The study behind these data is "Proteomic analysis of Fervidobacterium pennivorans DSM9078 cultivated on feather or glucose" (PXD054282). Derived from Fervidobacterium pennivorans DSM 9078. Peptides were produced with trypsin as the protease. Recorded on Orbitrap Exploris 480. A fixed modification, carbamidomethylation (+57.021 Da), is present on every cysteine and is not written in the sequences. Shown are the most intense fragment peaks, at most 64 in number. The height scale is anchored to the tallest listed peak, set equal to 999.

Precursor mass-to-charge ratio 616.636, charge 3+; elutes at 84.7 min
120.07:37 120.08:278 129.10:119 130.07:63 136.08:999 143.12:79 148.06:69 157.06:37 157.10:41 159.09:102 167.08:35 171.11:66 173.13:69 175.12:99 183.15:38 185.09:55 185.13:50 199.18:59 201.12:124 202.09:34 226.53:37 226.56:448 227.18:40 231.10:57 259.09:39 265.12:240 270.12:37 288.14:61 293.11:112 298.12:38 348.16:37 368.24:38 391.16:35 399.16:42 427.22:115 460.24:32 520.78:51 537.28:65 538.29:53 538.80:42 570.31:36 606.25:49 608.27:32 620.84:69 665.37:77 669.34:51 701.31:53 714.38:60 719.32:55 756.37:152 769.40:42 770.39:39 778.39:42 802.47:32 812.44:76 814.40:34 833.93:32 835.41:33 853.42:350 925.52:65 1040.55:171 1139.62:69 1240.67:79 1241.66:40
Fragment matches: {"175.12": "y1", "537.28": "y4", "665.37": "y5", "812.44": "y6", "925.52": "y7", "1040.55": "y8", "520.78": "y8²⁺", "1139.62": "y9", "570.31": "y9²⁺", "1240.67": "y10", "620.84": "y10²⁺", "778.39": "y12²⁺", "293.11": "b2", "769.40": "y12-H2O²⁺", "265.12": "a2", "173.13": "internal TV-CO", "201.12": "internal TV", "231.10": "internal EE-CO", "259.09": "internal EE", "270.12": "internal WT-H2O", "288.14": "internal WT", "120.08": "imm. F", "136.08": "imm. Y", "159.09": "imm. W"}
Proposed sequence: YEEWTVDLFKQYAR (confident, 99%)
Formula: C87H122N20O25 | Matched intensity: 53% | Protein match: ABC-type sugar transport system, periplasmic component (Ferpe_0448, H9UAP5) | Organism: Fervidobacterium pennivorans | Neutral mass: 1846.886 Da | Order not shown by the fragments: Y1-E2, E3-W4, Q11-A13